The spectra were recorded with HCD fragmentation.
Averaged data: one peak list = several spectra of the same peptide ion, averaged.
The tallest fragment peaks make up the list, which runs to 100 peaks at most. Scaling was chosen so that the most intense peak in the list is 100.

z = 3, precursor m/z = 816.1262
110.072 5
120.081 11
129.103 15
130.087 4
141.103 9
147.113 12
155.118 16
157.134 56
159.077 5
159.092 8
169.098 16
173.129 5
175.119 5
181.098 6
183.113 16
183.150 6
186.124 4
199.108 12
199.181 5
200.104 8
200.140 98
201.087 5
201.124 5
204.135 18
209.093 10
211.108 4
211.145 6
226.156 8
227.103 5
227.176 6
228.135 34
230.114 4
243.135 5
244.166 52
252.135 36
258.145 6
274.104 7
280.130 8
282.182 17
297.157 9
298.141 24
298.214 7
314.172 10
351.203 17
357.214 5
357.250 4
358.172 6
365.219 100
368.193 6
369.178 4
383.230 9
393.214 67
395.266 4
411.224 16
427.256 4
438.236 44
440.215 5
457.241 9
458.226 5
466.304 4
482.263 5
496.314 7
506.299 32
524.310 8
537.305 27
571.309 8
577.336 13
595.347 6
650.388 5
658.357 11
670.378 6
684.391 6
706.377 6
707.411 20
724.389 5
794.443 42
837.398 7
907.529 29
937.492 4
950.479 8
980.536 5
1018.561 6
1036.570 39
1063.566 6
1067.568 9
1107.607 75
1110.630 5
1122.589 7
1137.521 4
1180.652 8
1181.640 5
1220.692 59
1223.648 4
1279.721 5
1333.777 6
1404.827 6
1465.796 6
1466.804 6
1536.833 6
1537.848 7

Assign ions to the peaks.
- 110.072: immonium H
- 129.103: y1-H2O
- 130.087: y1-NH3
- 147.113: y1
- 159.092: immonium W
- 200.140: a2
- 211.108: b2-NH3
- 226.156: y2-H2O
- 228.135: b2
- 230.114: internal SAA
- 244.166: y2
- 282.182: internal AIP
- 297.157: b3-H2O
- 298.141: b3-NH3
- 298.214: internal LLA
- 357.250: y3
- 358.172: internal SAAQ
- 368.193: b4-H2O
- 369.178: b4-NH3
- 440.215: b5-NH3
- 457.241: b5
- 482.263: y9-NH3++
- 980.536: y9
- 1036.570: b20-H2O++
- 1067.568: y10
- 1180.652: y11
- 1181.640: y11 13C
- 1279.721: y12
- 1465.796: y13
- 1466.804: y13 13C
- 1536.833: y14
- 1537.848: y14 13C

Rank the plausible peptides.
NISAAQVLLAWVISHQGVMAIPK
Posterior probability: 0.99

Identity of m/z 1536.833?
It is y14 at m/z 1536.833: the last 14 residues (AWVISHQGVMAIPK), charge 1+.